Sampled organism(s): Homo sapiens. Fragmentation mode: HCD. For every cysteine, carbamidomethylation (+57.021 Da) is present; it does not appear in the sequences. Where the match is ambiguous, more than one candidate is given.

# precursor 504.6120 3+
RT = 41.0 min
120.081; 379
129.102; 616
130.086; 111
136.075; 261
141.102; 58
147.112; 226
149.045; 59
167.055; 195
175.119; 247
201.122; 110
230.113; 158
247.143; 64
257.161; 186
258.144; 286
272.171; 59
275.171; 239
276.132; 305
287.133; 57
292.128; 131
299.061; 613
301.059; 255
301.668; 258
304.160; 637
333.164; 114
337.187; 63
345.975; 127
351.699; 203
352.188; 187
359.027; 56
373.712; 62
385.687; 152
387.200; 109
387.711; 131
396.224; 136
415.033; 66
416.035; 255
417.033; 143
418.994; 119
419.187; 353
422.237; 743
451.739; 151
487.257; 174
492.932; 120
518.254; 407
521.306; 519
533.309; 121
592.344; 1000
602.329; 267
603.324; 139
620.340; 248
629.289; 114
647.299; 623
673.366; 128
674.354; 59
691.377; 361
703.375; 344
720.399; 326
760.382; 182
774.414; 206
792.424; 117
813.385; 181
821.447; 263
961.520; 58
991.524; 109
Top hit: KLYQSATQAVFQK (confidence 0.99)
Elemental formula: C69H110N18O20
Error: -0.1 ppm
Matched intensity: 60%
Protein: Geranylgeranyl transferase type-2 subunit alpha (RABGGTA, Q92696)
Position in protein: 26-38
Organism: Homo sapiens
Neutral mass: 1510.814 Da
Stretches of unproven order: K1-Q4
Annotation:
* 592.344 = y5
* 422.237 = y3
* 129.102 = y1-H2O
* 521.306 = y4
* 120.081 = F immonium
* 691.377 = b6
* 703.375 = y6-NH3
* 720.399 = y6
* 276.132 = int(FQ)
* 258.144 = y2-NH3
* 602.329 = b5-H2O
* 821.447 = y7
* 136.075 = Y immonium
* 301.668 = b5-H2O^2
* 620.340 = b5
* 275.171 = y2
* 147.112 = y1
* 774.414 = b7-H2O
* 352.188 = y6-NH3^2
* 257.161 = y2-H2O
* 487.257 = b9-H2O^2
* 230.113 = int(TQ)
* 451.739 = b8-H2O^2
* 292.128 = int(YQ)
* 387.711 = b7-H2O^2
* 673.366 = b6-H2O
* 533.309 = b4
* 792.424 = b7
* 130.086 = y1-NH3
* 991.524 = b9
* 247.143 = int(VF)
* 337.187 = b6-H2O^2
* 674.354 = b6-NH3
* 961.520 = y9-H2O
* 287.133 = int(QSA)